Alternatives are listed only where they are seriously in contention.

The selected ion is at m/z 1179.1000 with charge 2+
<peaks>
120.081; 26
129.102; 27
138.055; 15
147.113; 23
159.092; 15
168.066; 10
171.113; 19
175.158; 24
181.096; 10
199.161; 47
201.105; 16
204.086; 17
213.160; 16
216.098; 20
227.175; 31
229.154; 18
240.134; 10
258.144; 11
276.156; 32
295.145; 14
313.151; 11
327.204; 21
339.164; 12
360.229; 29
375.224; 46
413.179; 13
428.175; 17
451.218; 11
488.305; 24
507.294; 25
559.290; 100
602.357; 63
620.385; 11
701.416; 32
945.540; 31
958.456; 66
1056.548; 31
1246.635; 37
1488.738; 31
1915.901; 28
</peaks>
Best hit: LLTNPTNDGGQWDMLVNIVEK
Estimated probability: 0.99
Modified residues: none | Elemental formula: C103H165N27O34S | Mass error: +5.2 ppm | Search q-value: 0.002 | From protein: Bleomycin hydrolase (BLMH, P87362) | Location: 136-156 | Precursor neutral mass: 2356.185 Da | Peptide ends: one end was not made by the enzyme | Residues the ladder does not order: T3-N4, P5-D8, G9-Q11, W12-D13, M14-L15
Annotated peaks: y1-H2O at 129.102, y1 at 147.113, Imm-W at 159.092, internal-LV at 213.160, internal-TN at 216.098, b2 at 227.175, y2-H2O at 258.144, y2 at 276.156, internal-TNP at 313.151, internal-LVN at 327.204, y3 at 375.224, internal-PTND at 428.175, y4 at 488.305, y5 at 602.357, y6 at 701.416, y8 at 945.540, y17^2 at 958.456, y10 at 1246.635, y13 at 1488.738, y17 at 1915.901

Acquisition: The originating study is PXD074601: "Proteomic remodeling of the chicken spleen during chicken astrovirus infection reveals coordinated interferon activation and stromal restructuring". The sample was sourced from Gallus gallus. Experimental condition: strain: specific-pathogen-free White Leghorn; material: spleen; time: 4 days post-infection. Protease for the digest: trypsin. MS/MS acquired on Q Exactive.